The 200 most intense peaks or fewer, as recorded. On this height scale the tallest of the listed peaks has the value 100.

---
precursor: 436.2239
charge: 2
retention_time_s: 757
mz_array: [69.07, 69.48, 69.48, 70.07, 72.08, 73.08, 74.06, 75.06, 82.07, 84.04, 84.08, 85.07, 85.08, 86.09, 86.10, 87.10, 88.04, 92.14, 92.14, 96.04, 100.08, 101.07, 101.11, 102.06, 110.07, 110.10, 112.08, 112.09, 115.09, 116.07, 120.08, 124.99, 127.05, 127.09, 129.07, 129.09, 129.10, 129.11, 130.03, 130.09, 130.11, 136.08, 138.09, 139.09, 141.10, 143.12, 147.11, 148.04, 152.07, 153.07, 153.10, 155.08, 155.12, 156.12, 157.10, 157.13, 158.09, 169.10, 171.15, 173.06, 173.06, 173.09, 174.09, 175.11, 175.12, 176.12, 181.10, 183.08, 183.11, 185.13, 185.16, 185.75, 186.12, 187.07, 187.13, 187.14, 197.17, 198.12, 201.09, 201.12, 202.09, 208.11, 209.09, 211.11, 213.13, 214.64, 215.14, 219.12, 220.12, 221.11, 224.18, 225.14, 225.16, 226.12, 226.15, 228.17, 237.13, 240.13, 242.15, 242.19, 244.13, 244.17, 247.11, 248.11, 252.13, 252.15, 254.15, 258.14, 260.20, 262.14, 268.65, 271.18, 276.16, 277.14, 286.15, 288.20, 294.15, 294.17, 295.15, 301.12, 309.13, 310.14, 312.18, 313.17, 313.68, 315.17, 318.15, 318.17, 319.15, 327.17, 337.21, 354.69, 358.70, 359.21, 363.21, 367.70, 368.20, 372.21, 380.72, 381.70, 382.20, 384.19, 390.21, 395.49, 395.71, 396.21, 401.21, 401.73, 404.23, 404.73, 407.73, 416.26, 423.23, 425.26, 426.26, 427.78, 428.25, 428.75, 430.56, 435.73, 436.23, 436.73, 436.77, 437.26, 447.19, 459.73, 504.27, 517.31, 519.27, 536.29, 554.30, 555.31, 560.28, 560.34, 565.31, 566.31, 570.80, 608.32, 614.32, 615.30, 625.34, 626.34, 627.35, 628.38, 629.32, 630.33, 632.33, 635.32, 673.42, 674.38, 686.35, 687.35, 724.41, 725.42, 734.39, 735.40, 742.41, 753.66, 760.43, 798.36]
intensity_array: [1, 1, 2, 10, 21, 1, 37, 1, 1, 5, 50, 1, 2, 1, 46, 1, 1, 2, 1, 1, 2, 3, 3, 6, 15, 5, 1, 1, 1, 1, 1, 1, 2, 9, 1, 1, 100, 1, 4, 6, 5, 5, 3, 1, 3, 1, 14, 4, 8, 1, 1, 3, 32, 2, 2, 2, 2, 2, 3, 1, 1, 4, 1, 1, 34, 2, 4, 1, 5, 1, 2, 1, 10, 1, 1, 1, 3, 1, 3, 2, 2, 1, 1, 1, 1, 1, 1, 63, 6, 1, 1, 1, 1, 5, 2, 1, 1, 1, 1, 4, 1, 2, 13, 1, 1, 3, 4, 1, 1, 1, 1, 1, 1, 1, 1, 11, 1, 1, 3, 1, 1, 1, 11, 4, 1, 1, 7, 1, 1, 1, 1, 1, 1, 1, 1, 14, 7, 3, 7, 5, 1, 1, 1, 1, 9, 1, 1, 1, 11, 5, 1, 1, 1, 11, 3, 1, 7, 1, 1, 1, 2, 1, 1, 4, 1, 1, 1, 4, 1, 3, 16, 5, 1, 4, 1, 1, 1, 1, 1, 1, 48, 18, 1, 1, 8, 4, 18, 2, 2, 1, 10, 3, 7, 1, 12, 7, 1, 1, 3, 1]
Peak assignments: a2 (219.12), y5 (625.34), imm(L/I) (86.10), y1 (175.12), imm(V) (72.08), y5 iso1 (626.34), y4 (554.30), imm(H) (110.07), b2 (247.11), p-CH4SO++ (404.23), y2 (312.18), y3 (425.26), b3 (318.15), y6 (724.41), a2 iso1 (220.12), imm(E) (102.06), p-CH4SO++ iso1 (404.73), y4 iso1 (555.31), imm(E-H2O) (84.04), b2-CH4SO (183.11), b3-CH4SO (254.15), y5++ (313.17), y4-H2O (536.29), y2-NH3 (295.15), y3 iso1 (426.26), y1-NH3 (158.09), y1 iso1 (176.12), imm(R-NH3) (112.09), y5 iso2 (627.35), b2 iso1 (248.11), imm(V) iso1 (73.08), y6 iso1 (725.42), imm(L/I) iso1 (87.10), b3 iso1 (319.15), y5-NH3 (608.32), b4 (447.19), y2-H2O (294.17), y5++ iso1 (313.68), y4-H2O++ (268.65), b5 (560.28), imm(R) (129.11)
Top candidate: M[+15.9949]VAEIHR, fairly confident
PTMs: oxidation on M1
Molecular formula: C36H62N12O11S
Monoisotopic mass: 870.4382 Da
Precursor mass error: -5.6 ppm
Precursor neutral mass: 870.433 Da
Order not fixed by the main ion series: none

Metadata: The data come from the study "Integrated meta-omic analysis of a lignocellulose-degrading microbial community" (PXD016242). Sample conditions: organism: SEM1b microbial consortium (Ruminiclostridium thermocellum, Coprothermobacter proteolyticus, Methanothermobacter thermautotrophicus and others); material: cells from culture; medium: spruce cellulose medium; time: 23 h. The protease used was trypsin. Note that the data were acquired on Q Exactive with HCD fragmentation.